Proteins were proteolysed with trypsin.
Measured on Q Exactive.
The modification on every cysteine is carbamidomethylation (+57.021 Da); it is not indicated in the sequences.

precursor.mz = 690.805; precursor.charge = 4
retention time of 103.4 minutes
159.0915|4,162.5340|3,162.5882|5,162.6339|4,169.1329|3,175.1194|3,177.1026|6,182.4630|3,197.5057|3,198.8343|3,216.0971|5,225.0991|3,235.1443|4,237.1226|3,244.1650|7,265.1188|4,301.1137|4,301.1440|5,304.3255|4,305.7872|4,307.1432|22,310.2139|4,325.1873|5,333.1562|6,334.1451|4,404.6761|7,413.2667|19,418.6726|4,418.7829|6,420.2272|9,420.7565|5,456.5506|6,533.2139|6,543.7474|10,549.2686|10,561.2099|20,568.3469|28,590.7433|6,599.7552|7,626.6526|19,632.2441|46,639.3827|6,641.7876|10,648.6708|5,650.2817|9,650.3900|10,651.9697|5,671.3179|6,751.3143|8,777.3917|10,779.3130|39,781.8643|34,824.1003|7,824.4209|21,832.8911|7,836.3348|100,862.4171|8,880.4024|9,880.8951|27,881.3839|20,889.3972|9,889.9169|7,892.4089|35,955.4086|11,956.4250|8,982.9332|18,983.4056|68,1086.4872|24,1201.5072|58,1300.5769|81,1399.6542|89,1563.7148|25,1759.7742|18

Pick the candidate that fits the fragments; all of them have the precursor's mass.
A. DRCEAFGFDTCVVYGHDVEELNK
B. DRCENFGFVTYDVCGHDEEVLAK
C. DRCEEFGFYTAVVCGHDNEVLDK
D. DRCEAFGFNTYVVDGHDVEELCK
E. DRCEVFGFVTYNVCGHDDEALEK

D, which is DRCEAFGFNTYVVDGHDVEELCK.

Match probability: 99%
Peak identities:
- internal-NT, 216.10
- internal-TY-28, 237.12
- internal-TY, 265.12
- y2, 307.14
- b7^2+, 418.67
- y3, 420.23
- a4, 533.21
- y9^2+, 543.75
- y4, 549.27
- b4, 561.21
- b10-18^2+, 590.74
- b10^2+, 599.76
- b5, 632.24
- y11-18^2+, 641.79
- a6, 751.31
- y6, 777.39
- b6, 779.31
- y13^2+, 781.86
- b7, 836.33
- y15-18^2+, 880.40
- y15-17^2+, 880.90
- y15^2+, 889.40
- y7, 892.41
- a8, 955.41
- y17-17^2+, 982.93
- b8, 983.41
- y9, 1086.49
- y10, 1201.51
- y11, 1300.58
- y12, 1399.65
- y15-18, 1759.77